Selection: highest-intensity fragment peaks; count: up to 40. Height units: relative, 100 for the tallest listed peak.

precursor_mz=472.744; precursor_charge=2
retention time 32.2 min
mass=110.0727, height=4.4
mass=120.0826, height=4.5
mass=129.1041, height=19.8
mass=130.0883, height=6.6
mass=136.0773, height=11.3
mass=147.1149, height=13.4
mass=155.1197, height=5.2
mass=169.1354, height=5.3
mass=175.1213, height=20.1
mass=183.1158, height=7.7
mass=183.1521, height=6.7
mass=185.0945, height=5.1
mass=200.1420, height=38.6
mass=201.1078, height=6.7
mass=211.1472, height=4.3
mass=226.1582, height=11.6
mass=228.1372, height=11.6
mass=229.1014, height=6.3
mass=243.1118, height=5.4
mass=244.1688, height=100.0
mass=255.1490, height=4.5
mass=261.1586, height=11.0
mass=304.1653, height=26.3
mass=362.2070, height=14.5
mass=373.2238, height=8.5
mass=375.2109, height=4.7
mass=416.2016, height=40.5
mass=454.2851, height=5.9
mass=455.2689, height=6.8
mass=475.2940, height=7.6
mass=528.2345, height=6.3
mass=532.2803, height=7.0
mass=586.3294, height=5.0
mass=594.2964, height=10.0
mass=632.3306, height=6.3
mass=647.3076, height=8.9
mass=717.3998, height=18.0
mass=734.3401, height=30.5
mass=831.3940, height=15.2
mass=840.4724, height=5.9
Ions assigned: 175.1213 = y1, 304.1653 = y2, 532.2803 = y4, 647.3076 = y5, 734.3401 = y6, 831.3940 = y7, 416.2016 = y7²⁺, 211.1472 = b2, 183.1521 = a2, 528.2345 = int(PSDIN(+0.98))
Match: LPSDIN(+0.98)ER
Conf.: confident
Mods: deamidation on N6
Elemental formula: C39H65N11O16
Monoisotopic mass: 943.4611 Da
Explained intensity: 31%
Protein match: Uracil phosphoribosyltransferase (upp, A0A2R7ZYI6)
Position in protein: 118-125
Organism: Carnobacterium divergens

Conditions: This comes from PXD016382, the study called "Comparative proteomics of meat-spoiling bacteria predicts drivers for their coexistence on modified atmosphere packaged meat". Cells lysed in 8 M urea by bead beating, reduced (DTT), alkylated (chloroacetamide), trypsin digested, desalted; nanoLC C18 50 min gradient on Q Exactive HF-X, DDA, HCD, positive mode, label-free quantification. For digestion, trypsin was used. Mass spectrometer Q Exactive HF-X, fragmentation HCD.